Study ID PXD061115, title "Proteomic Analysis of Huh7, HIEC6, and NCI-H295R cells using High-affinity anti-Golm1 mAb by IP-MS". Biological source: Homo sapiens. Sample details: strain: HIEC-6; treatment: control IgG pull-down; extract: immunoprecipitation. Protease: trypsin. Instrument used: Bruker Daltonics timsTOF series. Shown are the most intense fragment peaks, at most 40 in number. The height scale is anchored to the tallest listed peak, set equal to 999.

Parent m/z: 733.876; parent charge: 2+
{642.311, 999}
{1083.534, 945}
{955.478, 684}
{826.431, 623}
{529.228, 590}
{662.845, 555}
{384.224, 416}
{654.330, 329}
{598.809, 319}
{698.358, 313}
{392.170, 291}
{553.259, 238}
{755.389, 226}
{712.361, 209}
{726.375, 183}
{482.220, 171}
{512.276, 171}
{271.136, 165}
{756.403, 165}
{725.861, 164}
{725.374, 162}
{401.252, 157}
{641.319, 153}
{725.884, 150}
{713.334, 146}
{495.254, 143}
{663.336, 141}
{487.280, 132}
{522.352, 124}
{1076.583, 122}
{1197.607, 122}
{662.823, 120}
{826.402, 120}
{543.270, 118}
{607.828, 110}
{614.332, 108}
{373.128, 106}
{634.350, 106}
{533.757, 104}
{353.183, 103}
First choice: AAQLQEALLHC[+57.0215]GR (confidence 99%)
Modifications: carbamidomethylation on C11; Molecular formula: C61H103N21O19S; Monoisotopic mass: 1465.7460 Da; Matched intensity: 72%; Bond coverage: 10 of 12; Protein: Dystonin (DST, Q03001); Neutral mass: 1465.737 Da; Order not shown by the fragments: C11-R13
Labelled peaks: 642.311: y_5; 1083.534: y_9; 955.478: y_8; 826.431: y_7; 529.228: y_4; 662.845: y_11++; 384.224: b_4; 654.330: y_11-NH3++; 598.809: y_10++; 698.358: y_12++; 392.170: y_3; 755.389: y_6; 712.361: b_7; 512.276: b_5; 271.136: b_3; 725.374: precursor-NH3++; 641.319: b_6; 495.254: b_5-NH3; 533.757: y_9-NH3++